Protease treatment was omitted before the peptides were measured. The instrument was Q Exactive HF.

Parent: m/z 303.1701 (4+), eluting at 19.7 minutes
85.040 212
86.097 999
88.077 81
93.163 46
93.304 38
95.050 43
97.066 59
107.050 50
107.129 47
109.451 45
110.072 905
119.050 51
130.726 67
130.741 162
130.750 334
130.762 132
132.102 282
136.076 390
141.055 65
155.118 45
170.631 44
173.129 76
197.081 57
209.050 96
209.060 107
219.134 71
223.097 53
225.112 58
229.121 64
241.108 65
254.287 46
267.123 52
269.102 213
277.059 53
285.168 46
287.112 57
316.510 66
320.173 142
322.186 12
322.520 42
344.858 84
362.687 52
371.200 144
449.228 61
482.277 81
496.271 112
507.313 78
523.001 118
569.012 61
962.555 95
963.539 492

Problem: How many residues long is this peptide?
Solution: It has 9 residues.

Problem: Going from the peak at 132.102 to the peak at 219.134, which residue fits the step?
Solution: The observed gap, 87.032, agrees with the residue mass of serine (S), 87.032.

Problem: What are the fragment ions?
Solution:
86.097	imm L/I
110.072	imm H
132.102	y1
136.076	imm Y
219.134	y2
229.121	b3++
285.168	int(QR)
320.173	b2
362.687	b5-NH3++
371.200	b5++
496.271	b7++

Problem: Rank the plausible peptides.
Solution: YRHQRIHSL
Confidence: 0.99

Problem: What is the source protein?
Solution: Zinc finger protein 445 (ZNF445, P59923), residues 806 to 814.

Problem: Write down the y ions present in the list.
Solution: y1 and y2.

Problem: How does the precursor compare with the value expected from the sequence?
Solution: That is an error of -1.1 ppm, since the calculated m/z is 303.1704.

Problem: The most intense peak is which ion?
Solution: The peak at m/z 86.097 is assigned to imm L/I, which represents the immonium ion of leucine or isoleucine.